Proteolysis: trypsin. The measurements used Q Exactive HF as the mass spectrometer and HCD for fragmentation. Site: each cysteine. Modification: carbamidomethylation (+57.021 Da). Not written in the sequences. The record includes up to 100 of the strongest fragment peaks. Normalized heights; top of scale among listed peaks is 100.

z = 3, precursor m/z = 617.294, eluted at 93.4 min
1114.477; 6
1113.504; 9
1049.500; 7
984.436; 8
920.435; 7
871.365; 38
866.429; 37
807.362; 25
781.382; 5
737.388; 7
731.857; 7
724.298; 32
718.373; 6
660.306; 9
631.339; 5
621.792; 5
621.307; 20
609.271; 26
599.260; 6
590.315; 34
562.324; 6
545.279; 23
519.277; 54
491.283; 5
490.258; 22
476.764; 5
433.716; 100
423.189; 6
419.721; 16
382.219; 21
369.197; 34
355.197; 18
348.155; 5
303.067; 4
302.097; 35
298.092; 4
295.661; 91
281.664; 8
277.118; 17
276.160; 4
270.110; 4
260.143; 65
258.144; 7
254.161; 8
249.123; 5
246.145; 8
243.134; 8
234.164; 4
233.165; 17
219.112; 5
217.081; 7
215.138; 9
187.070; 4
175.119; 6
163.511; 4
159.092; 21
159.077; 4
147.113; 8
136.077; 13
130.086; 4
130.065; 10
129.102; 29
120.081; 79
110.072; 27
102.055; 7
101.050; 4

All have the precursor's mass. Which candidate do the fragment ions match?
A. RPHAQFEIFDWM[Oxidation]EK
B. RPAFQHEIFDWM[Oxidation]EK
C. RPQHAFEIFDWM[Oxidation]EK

Answer: C, RPQHAFEIFDWM[Oxidation]EK. Series b and y, matched ions: 17 for A, 15 for B and 20 for C.

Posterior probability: 99%
Fragment assignments: 102.055 (E immonium); 110.072 (H immonium); 120.081 (F immonium); 129.102 (y1-H2O); 130.086 (y1-NH3); 147.113 (y1); 159.092 (W immonium); 215.138 (int(EI-CO)); 219.112 (int(AF)); 243.134 (int(EI)); 249.123 (int(FE-CO)); 254.161 (b2); 258.144 (y2-H2O); 260.143 (b4++); 276.160 (y2); 277.118 (int(FE)); 295.661 (b5++); 348.155 (int(AFE)); 369.197 (b6++); 382.219 (b3); 423.189 (y3); 433.716 (b7++); 490.258 (b8++); 491.283 (a4); 519.277 (b4); 562.324 (a5); 590.315 (b5); 609.271 (y4); 621.307 (b10++); 724.298 (y5); 737.388 (b6); 807.362 (y6-CH4SO); 866.429 (b7); 871.365 (y6); 984.436 (y7); 1049.500 (y8-CH4SO); 1113.504 (y8)